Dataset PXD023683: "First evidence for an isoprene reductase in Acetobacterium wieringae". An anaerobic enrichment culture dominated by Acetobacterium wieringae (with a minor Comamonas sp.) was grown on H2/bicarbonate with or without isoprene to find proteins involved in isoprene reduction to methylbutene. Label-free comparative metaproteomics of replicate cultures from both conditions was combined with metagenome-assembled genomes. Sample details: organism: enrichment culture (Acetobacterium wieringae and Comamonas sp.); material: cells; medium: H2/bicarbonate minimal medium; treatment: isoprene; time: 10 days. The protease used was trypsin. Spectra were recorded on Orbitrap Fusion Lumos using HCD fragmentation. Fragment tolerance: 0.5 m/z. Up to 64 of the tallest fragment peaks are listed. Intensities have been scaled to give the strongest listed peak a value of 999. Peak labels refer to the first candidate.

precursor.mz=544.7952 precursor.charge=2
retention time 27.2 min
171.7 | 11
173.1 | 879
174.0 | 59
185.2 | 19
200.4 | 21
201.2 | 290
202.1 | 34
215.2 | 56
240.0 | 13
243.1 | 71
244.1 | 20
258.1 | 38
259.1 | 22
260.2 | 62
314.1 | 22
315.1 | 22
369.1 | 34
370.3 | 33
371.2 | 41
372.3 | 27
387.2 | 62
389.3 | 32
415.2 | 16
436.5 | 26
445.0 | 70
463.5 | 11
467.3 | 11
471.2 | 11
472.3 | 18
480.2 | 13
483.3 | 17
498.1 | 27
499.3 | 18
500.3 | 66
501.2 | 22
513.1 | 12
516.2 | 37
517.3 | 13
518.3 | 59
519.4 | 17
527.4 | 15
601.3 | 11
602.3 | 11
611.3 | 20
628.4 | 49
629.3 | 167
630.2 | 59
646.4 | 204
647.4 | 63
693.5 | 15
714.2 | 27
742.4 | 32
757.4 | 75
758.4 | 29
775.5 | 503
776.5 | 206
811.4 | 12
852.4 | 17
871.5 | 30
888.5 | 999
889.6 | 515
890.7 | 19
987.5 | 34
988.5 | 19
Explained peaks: 260.2 y2; 389.3 y3; 518.3 y4; 646.4 y5; 775.5 y6; 888.5 y7; 445.0 y7++; 987.5 y8; 201.2 b2; 314.1 b3; 243.1 y2-NH3; 371.2 y3-H2O; 500.3 y4-H2O; 628.4 y5-H2O; 629.3 y5-NH3; 757.4 y6-H2O; 871.5 y7-NH3; 173.1 a2; 519.4 y4 isotope; 630.2 y5-NH3 isotope; 647.4 y5 isotope; 776.5 y6 isotope; 889.6 y7 isotope; 988.5 y8 isotope
Call: TVIEQEEIK (prob. 0.99)
Chemical formula: C47H81N11O18 | Calculated mass: 1087.5761 Da | Explained intensity: 83% | Bond coverage: 7 of 8 | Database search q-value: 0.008 | Residues whose order the peaks leave open: I8-K9